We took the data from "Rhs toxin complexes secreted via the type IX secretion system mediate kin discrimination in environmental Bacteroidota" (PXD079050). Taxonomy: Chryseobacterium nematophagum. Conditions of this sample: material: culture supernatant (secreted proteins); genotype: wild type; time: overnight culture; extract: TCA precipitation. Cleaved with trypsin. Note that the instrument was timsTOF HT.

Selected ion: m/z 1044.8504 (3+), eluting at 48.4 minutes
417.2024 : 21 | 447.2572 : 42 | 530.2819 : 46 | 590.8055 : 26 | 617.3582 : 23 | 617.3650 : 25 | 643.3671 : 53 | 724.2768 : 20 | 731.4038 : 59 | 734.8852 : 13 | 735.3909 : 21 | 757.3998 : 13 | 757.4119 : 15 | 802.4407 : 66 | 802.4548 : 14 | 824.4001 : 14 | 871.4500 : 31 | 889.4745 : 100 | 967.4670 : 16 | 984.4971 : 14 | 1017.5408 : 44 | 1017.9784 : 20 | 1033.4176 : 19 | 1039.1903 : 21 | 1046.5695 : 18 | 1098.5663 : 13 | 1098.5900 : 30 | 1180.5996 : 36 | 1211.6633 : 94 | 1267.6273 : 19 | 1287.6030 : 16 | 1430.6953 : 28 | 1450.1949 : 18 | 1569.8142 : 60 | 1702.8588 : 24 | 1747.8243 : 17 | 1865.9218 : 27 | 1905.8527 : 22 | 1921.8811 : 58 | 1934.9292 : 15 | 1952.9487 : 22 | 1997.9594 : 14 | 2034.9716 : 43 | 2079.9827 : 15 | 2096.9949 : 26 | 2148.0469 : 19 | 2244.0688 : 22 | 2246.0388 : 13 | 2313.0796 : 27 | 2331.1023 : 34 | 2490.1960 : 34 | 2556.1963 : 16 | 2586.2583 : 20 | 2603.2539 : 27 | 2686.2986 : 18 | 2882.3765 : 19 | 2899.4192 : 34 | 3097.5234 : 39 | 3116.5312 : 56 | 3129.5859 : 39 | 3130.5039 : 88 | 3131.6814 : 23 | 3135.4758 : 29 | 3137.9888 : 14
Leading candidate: VTSEILNNNLISSTTDYSYQSANGLNVSK
Posterior probability: 0.99
Close rivals: none
Molecular formula: C133H214N36O51
Mass error: +1.1 ppm
Bonds covered: 19 of 28
Protein: RHS repeat protein (D1632_15390, A0A3M7L862)
Protein positions: 763-791
Precursor neutral mass: 3131.529 Da
Order not shown by the fragments: V1-E4, T14-D16, G24-L25, N26-V27, S28-K29
Interpreted peaks: [(889.4745, "y9"), (1211.6633, "b11"), (802.4407, "y8"), (1569.8142, "b15-18"), (731.4038, "y7"), (1921.8811, "y18"), (643.3671, "b6"), (530.2819, "b5"), (1017.5408, "y10"), (2034.9716, "y19"), (447.2572, "y4"), (1180.5996, "y11"), (2331.1023, "b21"), (2899.4192, "b27"), (2490.1960, "y23"), (871.4500, "b8"), (1098.5900, "b10"), (1430.6953, "y13"), (2313.0796, "b21-18"), (1865.9218, "b17"), (2603.2539, "y24"), (590.8055, "y11(2+)"), (617.3650, "y6"), (1702.8588, "b16"), (2244.0688, "b20"), (1952.9487, "b18"), (1039.1903, "p-17(3+)"), (417.2024, "b4"), (1017.9784, "y19(2+)"), (2586.2583, "y24-17"), (1267.6273, "y12"), (2148.0469, "y20"), (2882.3765, "b27-17"), (2686.2986, "b25"), (1747.8243, "y16"), (2556.1963, "b24-17"), (757.4119, "b7"), (1934.9292, "b18-18")]